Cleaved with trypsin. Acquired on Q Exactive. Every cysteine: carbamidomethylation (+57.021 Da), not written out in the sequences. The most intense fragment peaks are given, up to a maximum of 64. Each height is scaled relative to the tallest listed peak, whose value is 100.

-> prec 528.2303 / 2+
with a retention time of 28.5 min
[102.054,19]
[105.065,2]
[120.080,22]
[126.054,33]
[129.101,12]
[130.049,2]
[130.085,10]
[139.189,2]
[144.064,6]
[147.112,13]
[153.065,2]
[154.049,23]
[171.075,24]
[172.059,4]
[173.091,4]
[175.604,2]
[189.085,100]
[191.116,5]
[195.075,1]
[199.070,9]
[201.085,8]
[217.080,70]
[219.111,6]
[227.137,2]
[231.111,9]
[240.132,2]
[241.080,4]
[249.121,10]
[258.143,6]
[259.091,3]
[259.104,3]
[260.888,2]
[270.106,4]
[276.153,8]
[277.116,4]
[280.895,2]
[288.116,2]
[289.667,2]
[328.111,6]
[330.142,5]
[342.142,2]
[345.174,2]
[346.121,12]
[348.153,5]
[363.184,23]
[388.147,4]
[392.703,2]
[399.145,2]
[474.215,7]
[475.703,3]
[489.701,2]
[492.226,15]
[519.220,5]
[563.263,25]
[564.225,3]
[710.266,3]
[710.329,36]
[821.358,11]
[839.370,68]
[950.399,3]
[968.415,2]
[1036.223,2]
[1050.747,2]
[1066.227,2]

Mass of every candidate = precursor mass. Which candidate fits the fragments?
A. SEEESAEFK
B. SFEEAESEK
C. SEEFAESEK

Answer: C
Compare the matched b and y ions: 6 for A, 8 for B and 11 for C.

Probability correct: 0.99
Annotated peaks: 102.054 = imm. E, 120.080 = imm. F, 129.101 = y1-H2O, 130.085 = y1-NH3, 147.112 = y1, 173.091 = int. AE-CO, 189.085 = a2, 191.116 = int. FA-CO, 199.070 = b2-H2O, 201.085 = int. AE, 217.080 = b2, 219.111 = int. FA, 241.080 = int. EE-H2O, 249.121 = int. EF-CO, 258.143 = y2-H2O, 259.091 = int. EE, 259.104 = int. EF-H2O, 270.106 = int. AES-H2O, 276.153 = y2, 277.116 = int. EF, 288.116 = int. AES, 328.111 = b3-H2O, 330.142 = int. EFA-H2O, 345.174 = y3-H2O, 346.121 = b3, 348.153 = int. EFA, 363.184 = y3, 474.215 = y4-H2O, 475.703 = y8-H2O^2+, 492.226 = y4, 519.220 = p-H2O^2+, 563.263 = y5, 564.225 = b5, 710.329 = y6, 821.358 = y7-H2O, 839.370 = y7, 950.399 = y8-H2O, 968.415 = y8